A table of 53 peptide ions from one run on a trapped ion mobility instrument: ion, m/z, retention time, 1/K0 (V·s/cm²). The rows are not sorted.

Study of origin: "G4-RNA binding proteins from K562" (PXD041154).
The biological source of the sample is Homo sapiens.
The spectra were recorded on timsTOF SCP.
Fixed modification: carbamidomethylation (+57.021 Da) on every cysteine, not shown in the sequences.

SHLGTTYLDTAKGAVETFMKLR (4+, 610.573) RT 39.0 min; 1/K0 = 0.877
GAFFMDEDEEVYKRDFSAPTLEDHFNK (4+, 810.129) RT 32.0 min; 1/K0 = 0.981
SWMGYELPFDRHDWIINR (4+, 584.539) RT 37.9 min; 1/K0 = 0.834
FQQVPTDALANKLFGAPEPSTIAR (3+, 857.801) RT 33.8 min; 1/K0 = 0.991
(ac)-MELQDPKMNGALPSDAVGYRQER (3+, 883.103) RT 27.5 min; 1/K0 = 1.001
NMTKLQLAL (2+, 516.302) RT 30.1 min; 1/K0 = 0.849
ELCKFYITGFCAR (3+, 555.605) RT 29.3 min; 1/K0 = 0.818
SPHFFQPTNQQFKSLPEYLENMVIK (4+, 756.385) RT 41.0 min; 1/K0 = 0.868
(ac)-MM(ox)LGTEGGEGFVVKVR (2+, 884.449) RT 32.4 min; 1/K0 = 1.154
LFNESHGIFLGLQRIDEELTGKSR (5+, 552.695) RT 39.2 min; 1/K0 = 0.846
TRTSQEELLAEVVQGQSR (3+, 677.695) RT 29.1 min; 1/K0 = 0.938
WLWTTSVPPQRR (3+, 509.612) RT 27.4 min; 1/K0 = 0.744
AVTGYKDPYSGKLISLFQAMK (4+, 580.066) RT 36.4 min; 1/K0 = 0.834
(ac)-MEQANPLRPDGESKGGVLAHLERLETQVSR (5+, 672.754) RT 32.6 min; 1/K0 = 0.909
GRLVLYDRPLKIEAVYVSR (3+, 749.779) RT 26.5 min; 1/K0 = 0.933
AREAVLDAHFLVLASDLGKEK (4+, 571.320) RT 31.9 min; 1/K0 = 0.856
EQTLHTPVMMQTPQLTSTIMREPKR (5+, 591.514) RT 26.2 min; 1/K0 = 0.894
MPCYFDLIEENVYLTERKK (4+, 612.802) RT 37.9 min; 1/K0 = 0.805
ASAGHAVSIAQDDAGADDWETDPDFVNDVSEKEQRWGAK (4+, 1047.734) RT 29.5 min; 1/K0 = 1.069
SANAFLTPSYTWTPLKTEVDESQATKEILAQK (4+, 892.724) RT 36.2 min; 1/K0 = 1.102
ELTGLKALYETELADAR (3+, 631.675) RT 33.3 min; 1/K0 = 0.839
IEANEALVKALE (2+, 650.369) RT 30.7 min; 1/K0 = 0.915
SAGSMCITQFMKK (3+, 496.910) RT 25.0 min; 1/K0 = 0.797
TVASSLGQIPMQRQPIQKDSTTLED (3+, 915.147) RT 25.3 min; 1/K0 = 0.982
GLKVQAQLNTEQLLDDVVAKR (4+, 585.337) RT 33.0 min; 1/K0 = 0.854
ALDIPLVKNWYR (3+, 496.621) RT 34.4 min; 1/K0 = 0.818
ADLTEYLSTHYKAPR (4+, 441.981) RT 25.0 min; 1/K0 = 0.755
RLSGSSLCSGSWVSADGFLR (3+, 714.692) RT 31.9 min; 1/K0 = 0.981
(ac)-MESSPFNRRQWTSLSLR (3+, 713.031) RT 31.6 min; 1/K0 = 0.913
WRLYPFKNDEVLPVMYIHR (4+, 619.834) RT 34.2 min; 1/K0 = 0.892
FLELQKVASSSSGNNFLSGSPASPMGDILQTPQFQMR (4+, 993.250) RT 41.8 min; 1/K0 = 0.918
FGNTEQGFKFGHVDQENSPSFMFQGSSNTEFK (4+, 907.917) RT 30.9 min; 1/K0 = 1.090
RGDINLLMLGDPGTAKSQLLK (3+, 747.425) RT 30.9 min; 1/K0 = 1.034
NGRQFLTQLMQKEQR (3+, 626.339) RT 24.8 min; 1/K0 = 0.901
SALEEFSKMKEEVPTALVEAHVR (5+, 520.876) RT 32.1 min; 1/K0 = 0.838
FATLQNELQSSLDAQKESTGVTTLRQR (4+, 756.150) RT 28.9 min; 1/K0 = 1.002
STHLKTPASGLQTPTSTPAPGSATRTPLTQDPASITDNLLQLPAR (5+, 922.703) RT 31.3 min; 1/K0 = 1.103
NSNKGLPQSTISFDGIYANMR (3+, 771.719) RT 31.1 min; 1/K0 = 0.917
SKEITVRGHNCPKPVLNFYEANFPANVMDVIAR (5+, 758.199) RT 34.7 min; 1/K0 = 1.035
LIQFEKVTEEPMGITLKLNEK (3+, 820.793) RT 31.6 min; 1/K0 = 1.050
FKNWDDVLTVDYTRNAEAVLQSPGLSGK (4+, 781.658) RT 37.9 min; 1/K0 = 0.992
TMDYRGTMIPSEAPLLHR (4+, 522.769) RT 26.2 min; 1/K0 = 0.818
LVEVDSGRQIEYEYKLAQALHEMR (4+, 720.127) RT 32.3 min; 1/K0 = 0.934
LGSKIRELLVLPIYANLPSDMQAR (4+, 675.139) RT 38.5 min; 1/K0 = 0.941
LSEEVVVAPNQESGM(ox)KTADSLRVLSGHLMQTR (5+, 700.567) RT 29.9 min; 1/K0 = 0.950
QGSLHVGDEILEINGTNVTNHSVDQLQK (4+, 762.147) RT 28.1 min; 1/K0 = 0.990
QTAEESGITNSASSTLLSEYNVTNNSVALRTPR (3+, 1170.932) RT 31.6 min; 1/K0 = 1.072
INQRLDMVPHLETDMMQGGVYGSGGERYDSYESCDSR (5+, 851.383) RT 29.7 min; 1/K0 = 1.048
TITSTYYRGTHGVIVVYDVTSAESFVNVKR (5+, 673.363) RT 30.8 min; 1/K0 = 0.996
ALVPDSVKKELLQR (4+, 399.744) RT 24.4 min; 1/K0 = 0.758
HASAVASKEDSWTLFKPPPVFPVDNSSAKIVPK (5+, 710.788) RT 30.1 min; 1/K0 = 1.007
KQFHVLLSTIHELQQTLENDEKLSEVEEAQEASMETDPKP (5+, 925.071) RT 42.1 min; 1/K0 = 1.081
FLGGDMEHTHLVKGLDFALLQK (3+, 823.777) RT 32.5 min; 1/K0 = 1.045